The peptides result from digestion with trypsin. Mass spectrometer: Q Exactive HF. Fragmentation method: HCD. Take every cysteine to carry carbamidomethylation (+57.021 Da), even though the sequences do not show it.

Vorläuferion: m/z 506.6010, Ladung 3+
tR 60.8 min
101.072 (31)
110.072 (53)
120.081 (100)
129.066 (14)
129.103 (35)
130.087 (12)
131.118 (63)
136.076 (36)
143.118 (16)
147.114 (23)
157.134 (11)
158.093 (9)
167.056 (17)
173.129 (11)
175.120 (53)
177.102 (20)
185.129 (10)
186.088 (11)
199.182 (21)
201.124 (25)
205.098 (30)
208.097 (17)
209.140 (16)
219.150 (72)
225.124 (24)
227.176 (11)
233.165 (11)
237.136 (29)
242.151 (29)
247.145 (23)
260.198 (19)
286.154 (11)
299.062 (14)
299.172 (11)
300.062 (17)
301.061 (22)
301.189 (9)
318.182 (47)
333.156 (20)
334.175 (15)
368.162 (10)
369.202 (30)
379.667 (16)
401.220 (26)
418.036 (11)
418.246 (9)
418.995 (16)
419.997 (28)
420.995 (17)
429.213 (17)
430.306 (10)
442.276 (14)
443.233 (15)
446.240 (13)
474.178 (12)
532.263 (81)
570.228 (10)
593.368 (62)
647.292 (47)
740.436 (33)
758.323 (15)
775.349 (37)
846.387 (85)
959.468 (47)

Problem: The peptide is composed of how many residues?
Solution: A total of 13 residues.

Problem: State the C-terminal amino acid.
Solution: The residue is arginine (R).

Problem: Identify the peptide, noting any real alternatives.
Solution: LQGFIIAQDYGHR - secure, 99%

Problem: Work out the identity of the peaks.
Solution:
101.072: imm Q
110.072: imm H
120.081: imm F
136.076: imm Y
157.134: internal-IA-CO
158.093: y1-NH3
175.120: y1
177.102: internal-GF-CO
185.129: internal-IA
186.088: internal-QG
199.182: internal-II-CO
205.098: internal-GF
225.124: b2-NH3
227.176: internal-II
242.151: b2
299.172: b3
318.182: internal-GFI
333.156: internal-QGF
369.202: y3
379.667: y6-NH3++
418.246: a4
429.213: b4-NH3
446.240: b4
532.263: y4
647.292: y5
758.323: y6-NH3
775.349: y6
846.387: y7
959.468: y8